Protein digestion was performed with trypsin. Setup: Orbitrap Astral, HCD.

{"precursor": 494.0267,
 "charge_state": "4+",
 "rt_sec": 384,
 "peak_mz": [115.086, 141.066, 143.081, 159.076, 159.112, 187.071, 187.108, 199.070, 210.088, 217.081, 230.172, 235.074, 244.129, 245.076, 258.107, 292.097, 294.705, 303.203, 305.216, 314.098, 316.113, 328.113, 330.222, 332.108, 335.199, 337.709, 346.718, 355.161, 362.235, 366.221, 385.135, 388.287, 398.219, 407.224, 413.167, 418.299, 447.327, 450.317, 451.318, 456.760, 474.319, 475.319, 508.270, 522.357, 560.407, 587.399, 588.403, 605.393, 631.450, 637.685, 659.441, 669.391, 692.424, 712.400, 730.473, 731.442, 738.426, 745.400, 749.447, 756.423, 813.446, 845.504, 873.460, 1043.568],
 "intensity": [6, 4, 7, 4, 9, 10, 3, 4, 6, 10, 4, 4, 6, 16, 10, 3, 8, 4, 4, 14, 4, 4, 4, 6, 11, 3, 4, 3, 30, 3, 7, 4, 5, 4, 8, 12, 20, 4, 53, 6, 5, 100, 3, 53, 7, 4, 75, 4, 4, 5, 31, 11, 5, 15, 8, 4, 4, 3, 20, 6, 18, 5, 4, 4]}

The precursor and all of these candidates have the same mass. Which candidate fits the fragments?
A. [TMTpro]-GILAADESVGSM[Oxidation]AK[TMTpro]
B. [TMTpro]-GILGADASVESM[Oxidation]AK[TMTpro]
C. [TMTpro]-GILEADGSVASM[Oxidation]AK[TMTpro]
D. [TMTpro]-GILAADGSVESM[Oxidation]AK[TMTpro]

Answer: A, [TMTpro]-GILAADESVGSM[Oxidation]AK[TMTpro]. Matched b and y ions: 14 for A, 8 for B, 8 for C and 11 for D.

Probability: 99%
Matched peaks: internal AA-CO 115.086, internal AA 143.081, internal AD-CO 159.076, internal SV-CO 159.112, internal AD 187.071, internal SV 187.108, internal ES-H2O 199.070, internal ES 217.081, internal SM[Oxidation] 235.074, internal SVG 244.129, internal DE 245.076, internal AAD 258.107, internal GSM[Oxidation] 292.097, y3-CH4SO²⁺ 303.203, cleaved tag 305.216, internal DES-H2O 314.098, internal ADE 316.113, internal DES 332.108, y3²⁺ 335.199, b1 362.235, y5-H2O²⁺ 398.219, y5²⁺ 407.224, a2 447.327, y1 451.318, y6²⁺ 456.760, b2 475.319, y2 522.357, a3 560.407, b3 588.403, y3-CH4SO 605.393, b4 659.441, y3 669.391, y4-CH4SO 692.424, b5 730.473, y5-CH4SO 749.447, y4 756.423, y5 813.446, b6 845.504, b8-H2O 1043.568